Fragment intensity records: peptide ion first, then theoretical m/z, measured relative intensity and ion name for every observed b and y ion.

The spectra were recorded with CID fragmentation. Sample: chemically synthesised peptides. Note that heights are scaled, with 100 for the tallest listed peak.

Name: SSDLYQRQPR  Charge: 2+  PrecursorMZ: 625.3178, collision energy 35
175.071 | 1 "b2"
175.119 | 1 "y1"
272.172 | 9 "y2"
290.098 | 6 "b3"
342.699 | 1 "y5^2"
400.230 | 4 "y3"
403.182 | 2 "b4"
424.230 | 2 "y6^2"
425.706 | 1 "b7^2"
480.772 | 100 "y7^2"
489.736 | 1 "b8^2"
538.262 | 8 "b9^2"
538.286 | 8 "y8^2"
556.331 | 1 "y4"
566.246 | 2 "b5"
581.802 | 1 "y9^2"
684.390 | 1 "y5"
694.304 | 1 "b6"
847.453 | 1 "y6"
850.405 | 5 "b7"
960.537 | 1 "y7"
978.464 | 7 "b8"
1075.517 | 2 "b9"
1075.564 | 2 "y8"

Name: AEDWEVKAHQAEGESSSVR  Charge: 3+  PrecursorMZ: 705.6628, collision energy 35
201.087 | 2 "b2"
274.187 | 6 "y2"
316.114 | 22 "b3"
361.177 | 4 "y7^2"
361.219 | 4 "y3"
425.699 | 1 "y8^2"
448.251 | 11 "y4"
461.217 | 1 "y9^2"
465.222 | 5 "b8^2"
502.193 | 13 "b4"
525.247 | 9 "y10^2"
533.751 | 14 "b9^2"
535.283 | 36 "y5"
593.776 | 26 "y11^2"
597.781 | 61 "b10^2"
629.295 | 30 "y12^2"
631.236 | 21 "b5"
633.299 | 25 "b11^2"
664.326 | 13 "y6"
693.342 | 81 "y13^2"
697.820 | 36 "b12^2"
721.348 | 71 "y7"
726.331 | 5 "b13^2"
730.304 | 17 "b6"
742.876 | 85 "y14^2"
790.852 | 16 "b14^2"
807.398 | 71 "y15^2"
834.368 | 5 "b15^2"
850.390 | 57 "y8"
858.399 | 3 "b7"
877.884 | 1 "b16^2"
900.437 | 55 "y16^2"
921.400 | 66 "b17^2"
921.427 | 66 "y9"
929.436 | 8 "b8"
957.951 | 100 "y17^2"
970.935 | 5 "b18^2"
1022.472 | 2 "y18^2"
1049.486 | 19 "y10"
1066.495 | 26 "b9"
1186.545 | 3 "y11"
1194.554 | 4 "b10"
1257.582 | 3 "y12"
1265.591 | 3 "b11"
1385.677 | 1 "y13"
1394.634 | 1 "b12"
1451.655 | 1 "b13"

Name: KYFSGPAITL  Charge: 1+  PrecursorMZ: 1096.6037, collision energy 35
346.234 | 1 "y3"
417.271 | 1 "y4"
439.234 | 3 "b3"
514.324 | 3 "y5"
526.266 | 3 "b4"
571.345 | 5 "y6"
583.287 | 7 "b5"
658.377 | 4 "y7"
680.340 | 1 "b6"
751.377 | 12 "b7"
805.445 | 5 "y8"
864.461 | 100 "b8"
965.509 | 43 "b9"
968.509 | 4 "y9"

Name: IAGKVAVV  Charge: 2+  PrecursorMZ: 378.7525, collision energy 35
118.086 | 8 "y1"
185.128 | 34 "b2"
217.155 | 3 "y2"
235.160 | 1 "b5^2"
242.150 | 1 "b3"
258.181 | 1 "y5^2"
286.692 | 1 "y6^2"
288.192 | 1 "y3"
320.213 | 16 "b7^2"
322.211 | 1 "y7^2"
387.260 | 1 "y4"
469.313 | 1 "b5"
515.355 | 1 "y5"
540.350 | 5 "b6"
572.377 | 100 "y6"
639.419 | 45 "b7"
643.414 | 31 "y7"

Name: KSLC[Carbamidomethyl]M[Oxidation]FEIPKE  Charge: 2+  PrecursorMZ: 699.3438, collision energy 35
216.134 | 1 "b2"
276.155 | 5 "y2"
308.171 | 1 "y5^2"
318.646 | 1 "b5^2"
329.218 | 1 "b3"
373.208 | 41 "y3"
381.705 | 1 "y6^2"
392.180 | 1 "b6^2"
455.223 | 1 "y7^2"
456.701 | 1 "b7^2"
486.292 | 7 "y4"
489.249 | 1 "b4"
513.243 | 1 "b8^2"
535.238 | 1 "y8^2"
561.770 | 1 "b9^2"
591.780 | 1 "y9^2"
615.335 | 2 "y5"
625.817 | 5 "b10^2"
635.296 | 5 "y10^2"
636.284 | 1 "b5"
762.403 | 2 "y6"
783.353 | 2 "b6"
909.439 | 1 "y7"
912.395 | 12 "b7"
1025.479 | 100 "b8"
1069.469 | 2 "y8"
1122.532 | 3 "b9"
1182.553 | 2 "y9"
1250.627 | 1 "b10"
1269.585 | 8 "y10"

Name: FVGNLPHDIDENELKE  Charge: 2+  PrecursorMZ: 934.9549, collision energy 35
276.155 | 2 "y2"
304.166 | 1 "b3"
389.239 | 5 "y3"
418.208 | 4 "b4"
495.243 | 1 "y8^2"
497.261 | 1 "b9^2"
518.282 | 1 "y4"
531.293 | 14 "b5"
619.296 | 1 "b11^2"
621.286 | 1 "y10^2"
628.345 | 1 "b6"
632.325 | 5 "y5"
669.812 | 10 "y11^2"
676.318 | 2 "b12^2"
726.354 | 3 "y12^2"
740.839 | 7 "b13^2"
761.368 | 15 "y6"
765.404 | 6 "b7"
783.376 | 4 "y13^2"
797.381 | 6 "b14^2"
811.886 | 32 "y14^2"
861.421 | 10 "y15^2"
861.428 | 10 "b15^2"
876.395 | 14 "y7"
880.431 | 8 "b8"
989.479 | 10 "y8"
993.515 | 12 "b9"
1104.505 | 10 "y9"
1108.542 | 19 "b10"
1237.585 | 9 "b11"
1241.564 | 6 "y10"
1338.617 | 100 "y11"
1351.628 | 4 "b12"
1451.701 | 5 "y12"
1480.670 | 17 "b13"
1565.744 | 1 "y13"
1593.754 | 26 "b14"
1622.766 | 3 "y14"
1721.834 | 1 "y15"
1721.849 | 1 "b15"

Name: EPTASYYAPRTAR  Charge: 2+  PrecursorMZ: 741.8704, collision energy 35
227.103 | 1 "b2"
246.156 | 1 "y2"
328.150 | 1 "b3"
347.204 | 2 "y3"
399.187 | 1 "b4"
417.733 | 1 "y7^2"
486.219 | 1 "b5"
503.305 | 1 "y4"
542.780 | 3 "y9^2"
600.358 | 6 "y5"
619.296 | 1 "b11^2"
628.823 | 5 "y11^2"
649.283 | 3 "b6"
671.395 | 2 "y6"
677.349 | 100 "y12^2"
812.346 | 1 "b7"
834.458 | 1 "y7"
883.383 | 1 "b8"
980.436 | 6 "b9"
997.521 | 2 "y8"
1084.553 | 1 "y9"
1136.537 | 1 "b10"
1237.585 | 1 "b11"
1256.638 | 1 "y11"
1308.622 | 4 "b12"
1353.691 | 1 "y12"

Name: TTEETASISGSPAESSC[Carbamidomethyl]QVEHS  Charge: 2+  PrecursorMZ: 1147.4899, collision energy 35
332.145 | 1 "b3"
372.151 | 1 "y3"
461.188 | 1 "b4"
471.220 | 1 "y4"
562.235 | 1 "b5"
599.278 | 2 "y5"
615.756 | 5 "y11^2"
633.273 | 3 "b6"
659.272 | 1 "y12^2"
687.783 | 1 "y13^2"
720.305 | 2 "b7"
731.299 | 1 "y14^2"
759.309 | 5 "y6"
787.841 | 1 "y15^2"
831.357 | 1 "y16^2"
833.389 | 6 "b8"
846.341 | 10 "y7"
866.876 | 3 "y17^2"
920.421 | 3 "b9"
933.373 | 23 "y8"
977.442 | 2 "b10"
1046.442 | 20 "y20^2"
1062.416 | 10 "y9"
1064.474 | 11 "b11"
1133.453 | 2 "y10"
1161.527 | 1 "b12"
1230.505 | 88 "y11"
1232.564 | 4 "b13"
1317.538 | 19 "y12"
1361.607 | 5 "b14"
1374.559 | 41 "y13"
1448.639 | 2 "b15"
1461.591 | 100 "y14"
1535.671 | 1 "b16"
1574.675 | 13 "y15"
1661.707 | 22 "y16"
1695.701 | 1 "b17"
1732.744 | 6 "y17"
1823.760 | 1 "b18"
1833.792 | 3 "y18"
1922.828 | 2 "b19"
1962.835 | 1 "y19"